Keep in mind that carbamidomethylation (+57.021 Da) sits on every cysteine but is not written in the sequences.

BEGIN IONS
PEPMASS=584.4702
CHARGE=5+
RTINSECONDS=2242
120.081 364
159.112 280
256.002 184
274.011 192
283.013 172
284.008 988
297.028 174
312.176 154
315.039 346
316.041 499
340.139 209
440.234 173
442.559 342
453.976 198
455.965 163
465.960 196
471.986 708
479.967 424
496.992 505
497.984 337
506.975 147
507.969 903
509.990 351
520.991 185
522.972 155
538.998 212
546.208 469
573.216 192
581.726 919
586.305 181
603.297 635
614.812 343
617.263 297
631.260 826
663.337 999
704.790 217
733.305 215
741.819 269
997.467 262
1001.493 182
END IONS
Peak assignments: y2 +HR 312.176, y3 +Q 440.234, y4 +Y 603.297, y8 1001.493, y10++ +GL 586.305, y11++ +G 614.812, y12++ +P 663.337, y12+++ 442.559, b9++ 546.208, b10++ +A 581.726, b11++ +V 631.260, b12++ +F 704.790, b13++ +G 733.305, b10-NH3++ 573.216, F immonium 120.081
First choice: NGDHHFMHDAVFGQPGGLGNNIYQHR
Conf.: 90%
Other contenders: nothing close
Mods: none | Chemical formula: C127H180N42O37S | Precursor mass error: -2.4 ppm | Explained intensity: 43% | Protein: YTH domain-containing family protein 1 (YTHDF1, Q9BYJ9) | Residues: 94-119 | Neutral mass: 2917.315 Da | Residues the ladder does not order: N1-D9, G17-L18, G19-I22, H25-R26

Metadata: Species of origin: Homo sapiens. Fragmentation = HCD.